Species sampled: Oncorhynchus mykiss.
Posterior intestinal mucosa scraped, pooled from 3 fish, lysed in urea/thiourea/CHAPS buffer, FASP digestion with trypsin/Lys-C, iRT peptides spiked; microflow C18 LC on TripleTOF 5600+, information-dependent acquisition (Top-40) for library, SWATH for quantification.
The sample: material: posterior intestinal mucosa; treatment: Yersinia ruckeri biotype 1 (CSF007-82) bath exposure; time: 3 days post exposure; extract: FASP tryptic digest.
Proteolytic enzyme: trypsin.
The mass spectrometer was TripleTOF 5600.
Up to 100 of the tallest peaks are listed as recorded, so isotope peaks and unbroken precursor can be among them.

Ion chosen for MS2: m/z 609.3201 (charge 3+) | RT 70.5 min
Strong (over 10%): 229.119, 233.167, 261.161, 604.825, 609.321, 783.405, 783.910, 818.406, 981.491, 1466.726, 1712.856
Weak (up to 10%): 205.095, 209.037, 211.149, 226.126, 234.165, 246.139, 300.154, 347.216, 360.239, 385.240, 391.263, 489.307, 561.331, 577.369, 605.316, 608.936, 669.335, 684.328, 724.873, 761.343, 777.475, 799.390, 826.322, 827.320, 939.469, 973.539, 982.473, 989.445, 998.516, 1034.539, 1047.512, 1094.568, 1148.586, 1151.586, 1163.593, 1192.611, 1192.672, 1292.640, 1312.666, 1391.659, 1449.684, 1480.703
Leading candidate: IFVEEPIYEEFVRR (90%)
Modifications: none; Chemical formula: C86H128N20O24; Monoisotopic mass: 1824.9410 Da; Bonds covered: 6 of 13; Measured neutral mass: 1824.938 Da; Order not fixed by the main ion series: P6-I7, Y8-R14
Matched peaks:
* 783.41 = y12²⁺
* 1712.86 = y13
* 604.83 = y9²⁺
* 1466.73 = y11
* 783.91 = y12²⁺ 13C
* 261.16 = b2
* 233.17 = a2
* 818.41 = y6-NH3
* 609.32 = precursor³⁺
* 229.12 = internal VE
* 981.49 = y7-NH3
* 724.87 = y11-H2O²⁺
* 669.34 = y10²⁺
* 998.52 = y7
* 1094.57 = y8-NH3
* 1449.68 = y11-NH3